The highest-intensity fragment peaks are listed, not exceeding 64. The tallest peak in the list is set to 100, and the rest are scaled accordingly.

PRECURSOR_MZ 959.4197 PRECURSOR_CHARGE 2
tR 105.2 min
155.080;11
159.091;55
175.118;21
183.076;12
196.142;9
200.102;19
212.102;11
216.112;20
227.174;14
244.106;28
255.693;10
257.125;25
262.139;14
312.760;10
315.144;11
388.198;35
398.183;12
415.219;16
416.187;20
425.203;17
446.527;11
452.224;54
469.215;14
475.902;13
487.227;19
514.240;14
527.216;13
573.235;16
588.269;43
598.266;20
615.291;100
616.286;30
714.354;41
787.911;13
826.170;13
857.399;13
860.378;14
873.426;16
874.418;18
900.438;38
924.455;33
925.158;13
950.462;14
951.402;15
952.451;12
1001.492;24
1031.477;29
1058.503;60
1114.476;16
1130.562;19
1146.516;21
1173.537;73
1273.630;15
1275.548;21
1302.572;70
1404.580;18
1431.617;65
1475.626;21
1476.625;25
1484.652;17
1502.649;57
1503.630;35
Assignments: 615.291 y4; 1173.537 y9; 1302.572 y10; 1431.617 y11; 1058.503 y8; 1502.649 y12; 159.091 immonium W; 452.224 y3; 714.354 y5; 900.438 y6; 388.198 a4; 244.106 GW internal; 1001.492 y7; 175.118 y1; 216.112 GW-CO internal; 416.187 b4; 598.266 b6-H2O; 487.227 b5; 1484.652 y12-H2O; 469.215 b5-H2O; 398.183 b4-H2O; 315.144 GWA internal; 212.102 b3-H2O; 155.080 b2-H2O
Possible sequences:
1. ATGWAEEDGTWVYYNR: 0.99
Modifications: none
Calculated mass: 1916.8329 Da
Precursor mass error: -4.2 ppm
Share of listed intensity explained: 56%
Bonds covered: 11 of 15
Measured neutral mass: 1916.825 Da
Termini: one end was not made by the enzyme
Order not fixed by the main ion series: A1-W4, Y14-N15

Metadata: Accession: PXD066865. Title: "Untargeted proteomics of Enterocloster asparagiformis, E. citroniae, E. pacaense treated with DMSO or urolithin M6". Conditions of this sample: material: cell lysate; treatment: vehicle (DMSO); time: 4 h. Digestion of the proteins employed trypsin. These spectra were measured on Orbitrap Fusion.